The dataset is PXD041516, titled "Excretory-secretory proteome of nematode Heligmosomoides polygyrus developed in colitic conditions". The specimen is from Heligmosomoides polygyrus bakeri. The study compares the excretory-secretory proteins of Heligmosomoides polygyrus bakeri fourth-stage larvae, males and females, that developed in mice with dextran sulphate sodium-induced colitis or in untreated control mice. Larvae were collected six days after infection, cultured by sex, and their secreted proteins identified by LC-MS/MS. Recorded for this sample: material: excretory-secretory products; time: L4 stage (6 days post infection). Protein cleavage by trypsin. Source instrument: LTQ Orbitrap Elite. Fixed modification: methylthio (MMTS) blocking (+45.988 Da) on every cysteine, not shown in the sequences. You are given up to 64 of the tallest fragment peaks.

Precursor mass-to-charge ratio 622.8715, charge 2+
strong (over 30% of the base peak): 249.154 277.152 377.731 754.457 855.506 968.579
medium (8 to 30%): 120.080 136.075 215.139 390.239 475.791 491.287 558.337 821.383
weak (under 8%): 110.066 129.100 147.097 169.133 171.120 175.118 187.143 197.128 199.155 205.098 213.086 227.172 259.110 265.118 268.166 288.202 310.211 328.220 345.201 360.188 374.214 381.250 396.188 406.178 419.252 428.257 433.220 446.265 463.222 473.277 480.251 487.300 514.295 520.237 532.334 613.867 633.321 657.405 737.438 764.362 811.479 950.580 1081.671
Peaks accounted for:
175.118 → y1 +R
374.214 → y4 +AAG
487.300 → y5 +I
558.337 → y6 +A
657.405 → y7 +V
754.457 → y8 +P
377.731 → y8^2+
855.506 → y9 +T
428.257 → y9^2+
968.579 → y10 +L
1081.671 → y11 +L
277.152 → b2 +YL
390.239 → b3 +L
491.287 → b4 +T
737.438 → y8-17
419.252 → y9-18^2+
950.580 → y10-18
475.791 → y10-18^2+
532.334 → y11-18^2+
473.277 → b4-18
613.867 → p-18^2+
169.133 → internal PV-28
187.143 → internal LT-28
197.128 → internal PV
215.139 → internal LT
268.166 → internal PVA
381.250 → internal PVAI
136.075 → Y immonium
Peptide candidates:
1) YLLTPVAIAAGR (99%)
Modified residues: none | Molecular formula: C58H97N15O15 | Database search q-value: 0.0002 | From protein: glutathione-disulfide reductase (HPBE_LOCUS19812, A0A183GCC4) | Protein positions: 30-41 | Taxon: Heligmosomoides polygyrus | Order taken from the database: A9-G11
Further peaks fit a co-eluting peptide: EFFGMLSEER, 2+, precursor 622.78. Ions: y4 520.237, y5 633.321, y6 764.362, y7 821.383